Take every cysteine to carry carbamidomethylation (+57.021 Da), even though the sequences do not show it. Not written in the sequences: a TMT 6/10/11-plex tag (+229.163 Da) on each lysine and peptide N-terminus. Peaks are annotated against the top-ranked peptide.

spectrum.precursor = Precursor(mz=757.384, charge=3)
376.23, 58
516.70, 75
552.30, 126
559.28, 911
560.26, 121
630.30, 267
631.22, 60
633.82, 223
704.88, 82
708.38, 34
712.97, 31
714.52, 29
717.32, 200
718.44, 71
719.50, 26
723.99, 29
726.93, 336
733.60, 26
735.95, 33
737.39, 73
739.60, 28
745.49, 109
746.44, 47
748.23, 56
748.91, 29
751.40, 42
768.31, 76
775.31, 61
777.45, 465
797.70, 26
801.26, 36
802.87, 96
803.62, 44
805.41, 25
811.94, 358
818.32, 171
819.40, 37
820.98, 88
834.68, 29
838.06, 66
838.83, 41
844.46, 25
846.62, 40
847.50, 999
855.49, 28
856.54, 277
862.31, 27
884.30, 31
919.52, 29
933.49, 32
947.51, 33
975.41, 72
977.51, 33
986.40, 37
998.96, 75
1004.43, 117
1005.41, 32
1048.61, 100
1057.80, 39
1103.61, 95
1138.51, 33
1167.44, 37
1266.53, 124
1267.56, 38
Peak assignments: y6 630.30 | y7 717.32 | y8 818.32 | y9 1004.43 | y10 1167.44 | y13++ 704.88 | y14++ 748.23 | b5 775.31 | b6 862.31 | b7 975.41 | b9 1103.61 | b9++ 552.30 | b10 1266.53 | b10++ 633.82 | b11++ 726.93 | b12++ 777.45 | b13++ 820.98 | b16++ 933.49 | b17++ 998.96 | b18++ 1048.61 | y9-H2O 986.40 | b6-H2O 844.46 | b13-H2O++ 811.94 | a7 947.51 | y5 or b3 559.28 | b14-H2O++ or y16-H2O++ 847.50 | y16++ or b14++ 856.54 | y6 M+1 631.22 | y7 M+1 718.44 | y8 M+1 819.40 | y9 M+1 1005.41 | b10 M+1 1267.56
Sequences that fit:
1. DITDTSIGAYWTSAPGMVR (very strong)
Bond coverage: 11 of 18
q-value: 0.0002
Protein's organism: Homo sapiens

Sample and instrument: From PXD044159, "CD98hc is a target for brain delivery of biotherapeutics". The origin of the sample is Homo sapiens. Enzymatic digestion was performed using trypsin. Instrument: Orbitrap Fusion, CID. Fragment m/z values are accurate only to about 0.5.